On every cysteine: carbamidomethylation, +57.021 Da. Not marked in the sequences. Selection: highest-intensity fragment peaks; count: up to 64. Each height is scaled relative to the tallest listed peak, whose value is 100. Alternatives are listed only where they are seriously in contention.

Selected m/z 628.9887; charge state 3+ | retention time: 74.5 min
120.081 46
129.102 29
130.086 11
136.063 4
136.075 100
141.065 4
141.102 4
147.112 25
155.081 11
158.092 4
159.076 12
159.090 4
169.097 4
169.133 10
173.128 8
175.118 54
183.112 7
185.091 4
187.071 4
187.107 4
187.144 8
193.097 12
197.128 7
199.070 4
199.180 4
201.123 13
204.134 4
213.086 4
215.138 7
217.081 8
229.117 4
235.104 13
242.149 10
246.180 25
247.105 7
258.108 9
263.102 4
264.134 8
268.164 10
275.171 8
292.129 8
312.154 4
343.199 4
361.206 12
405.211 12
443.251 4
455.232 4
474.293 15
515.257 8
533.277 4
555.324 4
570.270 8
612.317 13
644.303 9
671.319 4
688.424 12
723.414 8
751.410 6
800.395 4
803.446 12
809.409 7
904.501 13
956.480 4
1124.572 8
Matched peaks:
y1	147.112
y2	246.180
y3	361.206
y4	474.293
y6	688.424
y7	803.446
y8	904.501
y10	1124.572
b2	292.129
b3	405.211
b4	533.277
y1-H2O	129.102
y1-NH3	130.086
y3-H2O	343.199
b4-H2O	515.257
b5-H2O	644.303
b7-H2O	800.395
a2	264.134
int TI-CO	187.144
int TI-H2O	197.128
int TD-H2O	199.070
int EV-CO	201.123
int TI	215.138
int TD	217.081
int EV	229.117
int LQ	242.149
int QE	258.108
int DTIL	443.251
Y immonium	136.075
Proposed peptides:
- QYLQEVGYTDTILDVK, almost certain
Molecular formula: C85H133N19O29
Error: -3.9 ppm
Explained intensity: 56%
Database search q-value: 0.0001
Protein's organism: Mus musculus

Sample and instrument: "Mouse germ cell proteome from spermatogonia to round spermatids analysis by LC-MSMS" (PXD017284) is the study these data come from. Source organism: Mus musculus. Conditions of this sample: material: male germ cells; fraction: fraction 2. The proteins had been digested by trypsin. Instrument = Q Exactive HF; fragmentation = HCD.